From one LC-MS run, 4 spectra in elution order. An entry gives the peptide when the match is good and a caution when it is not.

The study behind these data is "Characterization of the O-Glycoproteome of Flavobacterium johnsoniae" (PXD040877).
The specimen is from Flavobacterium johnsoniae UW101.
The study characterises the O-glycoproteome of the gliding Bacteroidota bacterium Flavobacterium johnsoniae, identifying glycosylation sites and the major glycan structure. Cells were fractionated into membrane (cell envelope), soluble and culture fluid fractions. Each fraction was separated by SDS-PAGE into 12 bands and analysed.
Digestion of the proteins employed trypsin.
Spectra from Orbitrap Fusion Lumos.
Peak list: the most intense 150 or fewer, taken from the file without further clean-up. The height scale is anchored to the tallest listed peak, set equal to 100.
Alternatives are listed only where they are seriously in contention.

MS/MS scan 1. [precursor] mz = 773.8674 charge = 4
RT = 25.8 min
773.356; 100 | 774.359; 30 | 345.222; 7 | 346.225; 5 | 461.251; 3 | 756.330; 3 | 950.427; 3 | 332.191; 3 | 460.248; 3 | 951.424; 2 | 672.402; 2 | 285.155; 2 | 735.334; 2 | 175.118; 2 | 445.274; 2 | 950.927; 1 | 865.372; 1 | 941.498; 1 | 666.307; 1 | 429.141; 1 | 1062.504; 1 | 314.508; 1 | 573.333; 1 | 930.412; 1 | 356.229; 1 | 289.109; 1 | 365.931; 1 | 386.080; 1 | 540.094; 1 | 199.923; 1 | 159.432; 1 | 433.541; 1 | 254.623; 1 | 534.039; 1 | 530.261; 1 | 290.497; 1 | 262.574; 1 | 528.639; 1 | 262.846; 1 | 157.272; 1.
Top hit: VANVVGHTM(ox)QYHPHGDASIGDAM(ox)VQIGQK
Conf.: 60%
Peak labels:
- b3, 285.155
- y3, 332.191
- y4, 445.274
- y5, 573.333
- y6, 672.402
- y9-CH4SO, 941.498
- b18-H2O 2+, 950.427
- b18-H2O 2+ 13C, 950.927
- b18-H2O 2+ 13C2, 951.424

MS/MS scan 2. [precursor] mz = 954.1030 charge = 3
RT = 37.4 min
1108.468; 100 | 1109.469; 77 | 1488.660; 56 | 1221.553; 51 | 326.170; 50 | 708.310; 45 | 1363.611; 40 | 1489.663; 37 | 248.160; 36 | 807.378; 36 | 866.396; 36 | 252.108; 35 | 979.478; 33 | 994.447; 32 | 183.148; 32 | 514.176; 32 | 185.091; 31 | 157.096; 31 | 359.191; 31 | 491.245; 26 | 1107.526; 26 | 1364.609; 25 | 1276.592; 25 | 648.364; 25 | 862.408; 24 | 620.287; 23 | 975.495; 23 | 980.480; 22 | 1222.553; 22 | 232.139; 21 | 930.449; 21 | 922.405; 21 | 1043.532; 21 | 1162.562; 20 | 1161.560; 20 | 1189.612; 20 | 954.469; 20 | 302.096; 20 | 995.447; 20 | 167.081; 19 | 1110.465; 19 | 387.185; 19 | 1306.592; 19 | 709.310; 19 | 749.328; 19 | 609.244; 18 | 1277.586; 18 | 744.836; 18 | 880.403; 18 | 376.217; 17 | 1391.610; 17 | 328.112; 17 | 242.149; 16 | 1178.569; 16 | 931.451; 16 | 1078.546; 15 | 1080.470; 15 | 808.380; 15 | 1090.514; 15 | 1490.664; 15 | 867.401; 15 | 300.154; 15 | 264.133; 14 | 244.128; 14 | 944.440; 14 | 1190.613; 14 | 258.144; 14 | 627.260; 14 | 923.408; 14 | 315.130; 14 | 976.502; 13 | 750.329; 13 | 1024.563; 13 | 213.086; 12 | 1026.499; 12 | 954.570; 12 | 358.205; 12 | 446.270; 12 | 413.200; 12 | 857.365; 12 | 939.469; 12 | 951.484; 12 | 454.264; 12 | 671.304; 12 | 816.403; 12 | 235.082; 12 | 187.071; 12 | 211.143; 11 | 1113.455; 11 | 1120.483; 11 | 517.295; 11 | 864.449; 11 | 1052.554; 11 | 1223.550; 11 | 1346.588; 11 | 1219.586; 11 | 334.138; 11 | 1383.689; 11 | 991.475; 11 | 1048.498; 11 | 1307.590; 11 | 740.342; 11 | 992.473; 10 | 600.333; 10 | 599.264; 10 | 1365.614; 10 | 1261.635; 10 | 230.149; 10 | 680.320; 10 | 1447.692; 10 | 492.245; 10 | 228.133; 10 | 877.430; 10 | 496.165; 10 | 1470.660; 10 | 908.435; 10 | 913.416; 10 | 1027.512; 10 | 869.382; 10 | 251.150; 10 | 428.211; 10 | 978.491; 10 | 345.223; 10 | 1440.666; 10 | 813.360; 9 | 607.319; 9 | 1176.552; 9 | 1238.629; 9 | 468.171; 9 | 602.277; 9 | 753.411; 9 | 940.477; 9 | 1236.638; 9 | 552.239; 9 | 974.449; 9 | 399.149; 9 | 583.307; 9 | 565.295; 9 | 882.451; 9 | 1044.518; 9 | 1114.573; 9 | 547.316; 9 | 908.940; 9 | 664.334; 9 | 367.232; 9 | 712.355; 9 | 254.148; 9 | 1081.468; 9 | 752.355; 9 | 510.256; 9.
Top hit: NHPEMVVDGEIQADFALNSEM(ox)LQEK
Conf.: 99%
Peak labels:
- b2-NH3, 235.082
- b2, 252.108
- y2-H2O, 258.144
- internal GEI, 300.154
- internal DGE, 302.096
- internal QAD, 315.130
- internal ADF, 334.138
- y3-NH3, 387.185
- internal GEIQ, 428.211
- y4, 517.295
- y5-CH4SO, 600.333
- b11-H2O 2+, 602.277
- b5, 609.244
- y5, 664.334
- internal PEMVVD, 671.304
- a6, 680.320
- b6, 708.310
- b6 13C, 709.310
- b7, 807.378
- b7 13C, 808.380
- y7-CH4SO, 816.403
- y7, 880.403
- b8, 922.405
- b8 13C, 923.408
- y8-CH4SO, 930.449
- y8-CH4SO 13C, 931.451
- y8, 994.447
- y8 13C, 995.447
- y9-CH4SO, 1043.532
- a10, 1080.470
- a10 13C, 1081.468
- y9, 1107.526
- b10, 1108.468
- b10 13C, 1109.469
- b10 13C2, 1110.465
- y10-CH4SO, 1114.573
- y10, 1178.569
- b11, 1221.553
- b11 13C, 1222.553
- b11 13C2, 1223.550
- y11-CH4SO, 1261.635
- y12, 1440.666
- y13-CH4SO, 1447.692

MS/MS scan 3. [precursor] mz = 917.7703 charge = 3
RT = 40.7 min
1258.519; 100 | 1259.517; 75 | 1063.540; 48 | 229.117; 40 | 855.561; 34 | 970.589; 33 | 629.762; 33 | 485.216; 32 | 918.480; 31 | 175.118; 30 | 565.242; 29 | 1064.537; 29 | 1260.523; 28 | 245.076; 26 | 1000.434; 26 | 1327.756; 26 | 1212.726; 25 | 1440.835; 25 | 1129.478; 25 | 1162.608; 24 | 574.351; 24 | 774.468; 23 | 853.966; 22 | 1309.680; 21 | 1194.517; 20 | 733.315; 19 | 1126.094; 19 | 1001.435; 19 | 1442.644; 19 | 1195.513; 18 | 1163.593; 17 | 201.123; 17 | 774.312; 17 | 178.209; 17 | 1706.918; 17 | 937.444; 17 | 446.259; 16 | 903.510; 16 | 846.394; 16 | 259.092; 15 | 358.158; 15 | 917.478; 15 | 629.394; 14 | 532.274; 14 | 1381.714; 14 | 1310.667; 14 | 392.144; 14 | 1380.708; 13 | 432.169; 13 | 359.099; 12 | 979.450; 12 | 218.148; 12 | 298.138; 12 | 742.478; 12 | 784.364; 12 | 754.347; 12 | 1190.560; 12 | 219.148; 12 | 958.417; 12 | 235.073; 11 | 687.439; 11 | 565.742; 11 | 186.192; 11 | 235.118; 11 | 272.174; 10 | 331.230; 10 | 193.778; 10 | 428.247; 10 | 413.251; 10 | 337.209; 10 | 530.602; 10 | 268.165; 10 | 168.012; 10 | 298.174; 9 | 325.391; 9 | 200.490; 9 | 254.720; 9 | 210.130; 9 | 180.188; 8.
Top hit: M(ox)SIHPTTTDEEIAFVC(cam)ESIKDLAK
Conf.: 99%
Peak labels:
- y2-NH3, 201.123
- y2, 218.148
- internal DL, 229.117
- b2, 235.073
- internal HP, 235.118
- internal DE, 245.076
- internal EE, 259.092
- y3, 331.230
- y4-H2O, 428.247
- y4, 446.259
- b4, 485.216
- y9 2+, 532.274
- b10 2+, 565.242
- b10 2+ 13C, 565.742
- y5, 574.351
- b11 2+, 629.762
- y6, 687.439
- y7, 774.468
- b7, 784.364
- y8, 903.510
- b9, 1000.434
- b9 13C, 1001.435
- y9, 1063.540
- y9 13C, 1064.537
- b10, 1129.478
- y10, 1162.608
- b11-CH4SO, 1194.517
- b11-CH4SO 13C, 1195.513
- b11, 1258.519
- b11 13C, 1259.517
- b11 13C2, 1260.523
- y11, 1309.680
- y12, 1380.708
- y12 13C, 1381.714
- b13, 1442.644

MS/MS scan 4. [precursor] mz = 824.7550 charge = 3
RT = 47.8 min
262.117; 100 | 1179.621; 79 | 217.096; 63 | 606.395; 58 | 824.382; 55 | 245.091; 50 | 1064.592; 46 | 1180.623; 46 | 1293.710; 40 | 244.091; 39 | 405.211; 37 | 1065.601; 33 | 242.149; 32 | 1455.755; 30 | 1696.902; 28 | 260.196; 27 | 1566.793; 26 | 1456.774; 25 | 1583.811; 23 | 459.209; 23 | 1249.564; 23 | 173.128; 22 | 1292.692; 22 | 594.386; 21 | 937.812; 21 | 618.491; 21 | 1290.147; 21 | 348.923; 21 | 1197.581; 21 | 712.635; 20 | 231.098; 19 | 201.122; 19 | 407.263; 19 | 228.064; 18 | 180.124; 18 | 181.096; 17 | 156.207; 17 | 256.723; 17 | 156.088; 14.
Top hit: FNANESLIQYIDTELDKAFIK
Conf.: 99%
Peak labels:
- internal SL-CO, 173.128
- internal SL, 201.122
- internal TE, 231.098
- internal IQ, 242.149
- internal NE, 244.091
- b2-NH3, 245.091
- y2, 260.196
- b2, 262.117
- internal IQY, 405.211
- y3, 407.263
- internal IDTE, 459.209
- y5, 606.395
- y9, 1064.592
- y9 13C, 1065.601
- y10, 1179.621
- y10 13C, 1180.623
- y11, 1292.692
- y12, 1455.755
- y13-NH3, 1566.793
- y13, 1583.811
- y14, 1696.902